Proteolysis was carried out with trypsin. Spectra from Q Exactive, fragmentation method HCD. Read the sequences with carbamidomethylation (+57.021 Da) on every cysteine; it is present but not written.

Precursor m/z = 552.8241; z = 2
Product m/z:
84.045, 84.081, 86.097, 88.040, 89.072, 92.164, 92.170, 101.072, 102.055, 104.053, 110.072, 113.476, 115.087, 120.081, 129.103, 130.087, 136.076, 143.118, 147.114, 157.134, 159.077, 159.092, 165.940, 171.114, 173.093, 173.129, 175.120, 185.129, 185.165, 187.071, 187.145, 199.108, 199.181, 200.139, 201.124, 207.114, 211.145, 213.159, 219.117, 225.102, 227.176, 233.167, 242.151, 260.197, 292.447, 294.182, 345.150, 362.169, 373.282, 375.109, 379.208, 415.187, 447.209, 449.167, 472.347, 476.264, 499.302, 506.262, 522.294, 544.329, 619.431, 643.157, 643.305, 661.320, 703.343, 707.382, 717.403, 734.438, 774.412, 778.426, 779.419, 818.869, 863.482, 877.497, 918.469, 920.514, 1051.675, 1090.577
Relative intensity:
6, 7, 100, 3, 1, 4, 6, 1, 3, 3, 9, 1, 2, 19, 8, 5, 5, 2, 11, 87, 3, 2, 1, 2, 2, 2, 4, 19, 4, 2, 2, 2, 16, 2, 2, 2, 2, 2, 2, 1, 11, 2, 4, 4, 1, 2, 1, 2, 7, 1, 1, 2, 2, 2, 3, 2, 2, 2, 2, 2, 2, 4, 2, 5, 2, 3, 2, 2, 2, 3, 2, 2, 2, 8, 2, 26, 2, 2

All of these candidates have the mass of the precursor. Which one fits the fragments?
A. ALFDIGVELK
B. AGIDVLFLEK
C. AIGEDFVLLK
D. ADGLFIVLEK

C
How many b and y ions match? 4 for A, 3 for B, 9 for C and 2 for D.

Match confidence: firm
Annotation: y1 (147.11), y2 (260.20), y3 (373.28), y4 (472.35), y6 (734.44), y7 (863.48), y8 (920.51), b2 (185.13), b3 (242.15), y1-18 (129.10), y1-17 (130.09), a2 (157.13), internal IG-28 (143.12), internal GE-28 (159.08), internal IG (171.11), internal VL-28 (185.17), internal GE (187.07), internal VL (213.16), internal DFV (362.17), internal IGED (415.19), internal GEDF (449.17), immonium E-18 (84.05), immonium K-17 (84.08), immonium L/I (86.10), immonium D (88.04), immonium E (102.06), immonium F (120.08)
Likely also present: ILVATNLFGR (2+, m/z 552.34): y1 (175.12), b2 (227.18), y3 (379.21), y6 (707.38), y7 (778.43), y8 (877.50)